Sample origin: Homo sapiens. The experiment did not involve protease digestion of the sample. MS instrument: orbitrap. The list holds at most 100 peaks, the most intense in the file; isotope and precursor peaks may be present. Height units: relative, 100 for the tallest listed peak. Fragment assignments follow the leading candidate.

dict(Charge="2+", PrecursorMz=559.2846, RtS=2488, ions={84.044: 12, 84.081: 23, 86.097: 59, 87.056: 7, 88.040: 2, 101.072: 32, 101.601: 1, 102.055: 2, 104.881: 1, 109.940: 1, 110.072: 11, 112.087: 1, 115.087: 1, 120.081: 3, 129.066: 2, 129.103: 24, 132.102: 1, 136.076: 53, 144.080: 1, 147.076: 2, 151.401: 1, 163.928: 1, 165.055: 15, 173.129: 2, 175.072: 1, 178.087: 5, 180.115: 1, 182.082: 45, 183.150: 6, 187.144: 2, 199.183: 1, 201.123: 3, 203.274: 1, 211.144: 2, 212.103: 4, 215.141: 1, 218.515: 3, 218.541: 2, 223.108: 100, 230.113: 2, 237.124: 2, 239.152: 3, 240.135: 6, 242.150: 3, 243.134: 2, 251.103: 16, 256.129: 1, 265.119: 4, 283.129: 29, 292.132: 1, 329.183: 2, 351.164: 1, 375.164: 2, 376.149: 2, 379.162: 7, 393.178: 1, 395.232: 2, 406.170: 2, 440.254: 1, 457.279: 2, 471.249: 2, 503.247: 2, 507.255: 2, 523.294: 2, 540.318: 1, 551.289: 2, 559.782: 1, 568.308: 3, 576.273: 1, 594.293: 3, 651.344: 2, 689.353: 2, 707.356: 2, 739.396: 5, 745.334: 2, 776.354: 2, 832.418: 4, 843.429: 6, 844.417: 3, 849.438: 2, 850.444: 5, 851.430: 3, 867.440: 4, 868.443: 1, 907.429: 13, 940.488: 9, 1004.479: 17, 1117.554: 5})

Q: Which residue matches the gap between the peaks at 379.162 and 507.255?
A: Taking the difference yields 128.093, in agreement with lysine (K), residue mass 128.095.

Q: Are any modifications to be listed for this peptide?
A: No.

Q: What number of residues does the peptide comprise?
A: 9 residues long.

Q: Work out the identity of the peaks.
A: 223.108 -> a2 | 86.097 -> imm L/I | 136.076 -> imm Y | 182.082 -> y1 | 101.072 -> imm Q | 283.129 -> y2 | 84.081 -> imm K-NH3 | 251.103 -> b2 | 84.044 -> imm Q-NH3 | 379.162 -> b3 | 1117.554 -> p | 850.444 -> y7-NH3 | 739.396 -> y6 | 265.119 -> y2-H2O | 212.103 -> QT-H2O internal | 594.293 -> b5 | 201.123 -> SL internal | 242.150 -> LQ internal | 230.113 -> QT internal | 689.353 -> b6-H2O | 507.255 -> b4 | 457.279 -> QKSL internal | 849.438 -> y7-H2O | 173.129 -> SL-CO internal | 329.183 -> SLQ internal | 576.273 -> b5-H2O | 393.178 -> y3-H2O | 292.132 -> YQ internal | 351.164 -> a3

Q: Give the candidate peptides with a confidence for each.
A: SYQKSLQTY
Assignment confidence: high, 90%

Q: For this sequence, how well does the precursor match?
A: The error is +8.5 ppm relative to the theoretical m/z of 559.2798.

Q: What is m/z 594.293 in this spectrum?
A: At m/z 594.293: b5, corresponding to the first 5 residues (SYQKS), charge 1+.